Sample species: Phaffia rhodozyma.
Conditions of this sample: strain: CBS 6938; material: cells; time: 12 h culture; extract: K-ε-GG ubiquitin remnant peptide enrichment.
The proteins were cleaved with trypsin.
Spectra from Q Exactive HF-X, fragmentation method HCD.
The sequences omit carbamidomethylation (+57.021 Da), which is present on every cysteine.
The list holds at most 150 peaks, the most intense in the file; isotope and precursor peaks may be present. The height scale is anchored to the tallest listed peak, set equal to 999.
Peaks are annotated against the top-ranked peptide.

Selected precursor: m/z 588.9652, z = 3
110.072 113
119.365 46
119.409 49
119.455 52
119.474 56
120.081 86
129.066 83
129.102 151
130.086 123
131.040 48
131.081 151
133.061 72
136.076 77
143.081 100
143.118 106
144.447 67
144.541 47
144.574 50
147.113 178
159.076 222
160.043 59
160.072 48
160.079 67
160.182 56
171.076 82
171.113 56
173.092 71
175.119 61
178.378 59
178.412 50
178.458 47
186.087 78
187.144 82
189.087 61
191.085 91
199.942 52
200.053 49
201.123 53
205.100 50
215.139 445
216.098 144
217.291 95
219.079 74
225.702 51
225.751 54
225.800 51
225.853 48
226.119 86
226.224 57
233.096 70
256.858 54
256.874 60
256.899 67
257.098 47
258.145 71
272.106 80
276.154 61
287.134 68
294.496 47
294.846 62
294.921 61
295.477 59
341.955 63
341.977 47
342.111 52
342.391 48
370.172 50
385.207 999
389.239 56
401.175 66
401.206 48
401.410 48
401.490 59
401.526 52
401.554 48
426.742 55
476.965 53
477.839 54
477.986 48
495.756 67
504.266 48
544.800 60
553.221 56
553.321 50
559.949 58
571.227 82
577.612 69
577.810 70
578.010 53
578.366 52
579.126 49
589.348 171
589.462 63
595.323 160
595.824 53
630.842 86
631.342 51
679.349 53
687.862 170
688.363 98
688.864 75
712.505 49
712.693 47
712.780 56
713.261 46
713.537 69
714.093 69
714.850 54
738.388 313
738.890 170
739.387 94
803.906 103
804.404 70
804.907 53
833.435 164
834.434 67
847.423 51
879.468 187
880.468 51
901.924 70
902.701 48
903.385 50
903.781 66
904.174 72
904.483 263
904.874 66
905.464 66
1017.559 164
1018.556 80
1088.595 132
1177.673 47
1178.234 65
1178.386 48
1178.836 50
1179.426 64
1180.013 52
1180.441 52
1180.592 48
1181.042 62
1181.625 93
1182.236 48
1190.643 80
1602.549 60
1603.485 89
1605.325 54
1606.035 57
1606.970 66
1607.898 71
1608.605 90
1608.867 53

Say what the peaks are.
129.102,y1-H2O
130.086,y1-NH3
131.081,a2
147.113,y1
159.076,b2
160.079,b2 M+1
258.145,y2-H2O
272.106,b3-H2O
276.154,y2
287.134,internal TNA
389.239,y3
504.266,y4
544.800,y10++
595.323,y11++
595.824,y11++ M+1
630.842,y12++
631.342,y12++ M+1
679.349,y13-NH3++
687.862,y13++
688.363,y13++ M+1
688.864,y13++ M+2
738.388,y14++
738.890,y14++ M+1
739.387,y14++ M+2
803.906,y15++
804.404,y15++ M+1
804.907,y15++ M+2
833.435,y7
834.434,y7 M+1
847.423,y16++
1017.559,y9
1018.556,y9 M+1
1088.595,y10

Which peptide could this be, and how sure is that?
* ASMTNATALASNKDIEK (prob. 0.99)

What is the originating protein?
Elongation factor 3 (A0A0F7SH72), residues 186 to 202.

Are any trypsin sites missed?
Missed sites: 1, after K13.